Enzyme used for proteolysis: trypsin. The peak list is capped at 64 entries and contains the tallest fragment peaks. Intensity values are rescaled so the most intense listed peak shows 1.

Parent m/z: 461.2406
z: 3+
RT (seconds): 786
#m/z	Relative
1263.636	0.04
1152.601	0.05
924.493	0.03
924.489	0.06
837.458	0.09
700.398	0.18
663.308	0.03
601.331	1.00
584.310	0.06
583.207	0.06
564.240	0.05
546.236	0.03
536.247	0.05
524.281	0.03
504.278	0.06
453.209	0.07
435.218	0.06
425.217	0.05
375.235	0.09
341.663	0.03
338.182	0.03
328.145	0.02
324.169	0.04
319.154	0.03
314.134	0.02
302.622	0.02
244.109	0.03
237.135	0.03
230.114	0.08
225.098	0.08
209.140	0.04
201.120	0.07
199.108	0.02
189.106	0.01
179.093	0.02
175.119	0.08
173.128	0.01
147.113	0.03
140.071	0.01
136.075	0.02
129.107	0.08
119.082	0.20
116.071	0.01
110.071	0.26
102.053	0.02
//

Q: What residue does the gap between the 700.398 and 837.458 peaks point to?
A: The interval measures 137.060 and matches histidine (H), residue mass 137.059.

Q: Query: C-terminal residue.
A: Arginine, R.

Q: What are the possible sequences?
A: TQDLSHVPESIR
Chance of being right: 0.99

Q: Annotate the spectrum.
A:
immonium H	110.071
y(1)	175.119
int(HV-CO)	209.140
int(SH)	225.098
b(2)	230.114
int(HV)	237.135
int(PES)	314.134
int(SHV)	324.169
int(LSH)	338.182
b(6)++	341.663
y(3)	375.235
int(DLSH)	453.209
y(4)	504.278
y(5)-NH3	584.310
y(5)	601.331
y(6)	700.398
y(7)	837.458
y(8)	924.489
y(10)	1152.601
y(11)-NH3	1263.636

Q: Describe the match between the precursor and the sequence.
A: The m/z calculates to 461.2405, so the error is +0.2 ppm.